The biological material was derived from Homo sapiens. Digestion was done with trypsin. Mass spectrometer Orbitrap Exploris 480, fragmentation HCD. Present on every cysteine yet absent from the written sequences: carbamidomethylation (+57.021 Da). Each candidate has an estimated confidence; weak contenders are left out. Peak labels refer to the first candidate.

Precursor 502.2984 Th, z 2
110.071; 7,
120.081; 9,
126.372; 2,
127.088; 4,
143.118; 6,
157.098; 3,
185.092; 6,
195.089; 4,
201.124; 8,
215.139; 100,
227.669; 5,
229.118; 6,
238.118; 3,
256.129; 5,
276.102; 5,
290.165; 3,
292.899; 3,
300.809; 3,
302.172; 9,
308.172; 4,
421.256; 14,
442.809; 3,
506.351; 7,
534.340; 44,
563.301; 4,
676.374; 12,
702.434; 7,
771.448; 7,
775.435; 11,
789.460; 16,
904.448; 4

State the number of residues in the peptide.
Peptide length = 10 residues.

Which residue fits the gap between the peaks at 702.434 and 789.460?
Taking the difference yields 87.026, in agreement with serine (S), residue mass 87.032.

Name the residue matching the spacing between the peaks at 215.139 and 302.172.
The gap amounts to 87.033; the matching residue is serine (S) at residue mass 87.032.

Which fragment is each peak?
[(110.071, "imm H"), (157.098, "internal SP-28"), (185.092, "internal SP"), (195.089, "b2"), (215.139, "y2"), (238.118, "internal PAS-18"), (256.129, "internal PAS"), (290.165, "b3-18"), (302.172, "y3"), (308.172, "b3"), (421.256, "b4"), (534.340, "b5"), (702.434, "b7"), (771.448, "b8-18"), (789.460, "b8")]

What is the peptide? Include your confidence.
  HGLLLPASPV - near certain

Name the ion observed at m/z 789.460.
Ion b8 is the peak at m/z 789.460: the first 8 residues (HGLLLPAS), charge 1+.

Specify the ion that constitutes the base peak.
m/z 215.139 is due to y2, that is, the last 2 residues (PV), charge 1+.

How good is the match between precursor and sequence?
The calculated value is m/z 502.3004, and the resulting error is -4.0 ppm.